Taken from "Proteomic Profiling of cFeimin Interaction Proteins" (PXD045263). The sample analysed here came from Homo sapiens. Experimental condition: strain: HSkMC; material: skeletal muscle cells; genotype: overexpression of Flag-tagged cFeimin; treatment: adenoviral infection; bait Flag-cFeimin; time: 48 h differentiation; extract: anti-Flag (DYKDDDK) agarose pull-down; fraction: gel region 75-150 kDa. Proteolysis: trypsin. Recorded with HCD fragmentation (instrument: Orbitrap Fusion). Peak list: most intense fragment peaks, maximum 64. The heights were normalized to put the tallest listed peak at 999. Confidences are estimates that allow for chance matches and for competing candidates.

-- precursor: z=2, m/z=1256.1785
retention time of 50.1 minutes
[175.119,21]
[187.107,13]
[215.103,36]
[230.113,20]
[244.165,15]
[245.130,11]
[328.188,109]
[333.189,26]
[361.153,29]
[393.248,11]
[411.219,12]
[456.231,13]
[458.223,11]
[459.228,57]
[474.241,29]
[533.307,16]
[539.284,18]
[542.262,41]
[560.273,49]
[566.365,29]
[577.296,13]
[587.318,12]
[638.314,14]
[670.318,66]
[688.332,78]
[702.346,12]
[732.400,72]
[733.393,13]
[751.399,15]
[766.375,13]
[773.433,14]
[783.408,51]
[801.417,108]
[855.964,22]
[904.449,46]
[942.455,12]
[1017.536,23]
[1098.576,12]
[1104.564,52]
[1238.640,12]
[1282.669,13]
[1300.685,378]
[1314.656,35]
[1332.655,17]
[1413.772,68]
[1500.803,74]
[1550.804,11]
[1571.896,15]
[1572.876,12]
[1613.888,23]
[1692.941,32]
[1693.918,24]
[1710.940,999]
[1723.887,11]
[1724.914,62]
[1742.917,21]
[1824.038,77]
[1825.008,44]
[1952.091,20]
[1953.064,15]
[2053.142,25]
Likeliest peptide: (cam)-LYVEPAAPLGAPTYIPTLEPVSR [very low]; else LYVE(cam)PAAPLGAPTYIPTLEPVSR [very low]
Neutral mass: 2510.342 Da
Peak assignments under the best match: 1710.940: b16, 801.417: b7, 1500.803: b14, 783.408: b7-H2O, 1692.941: y16-H2O, 1693.918: y16-NH3, 1613.888: b15, 855.964: y16²⁺, 175.119: y1, 187.107: internal VS, 587.318: y5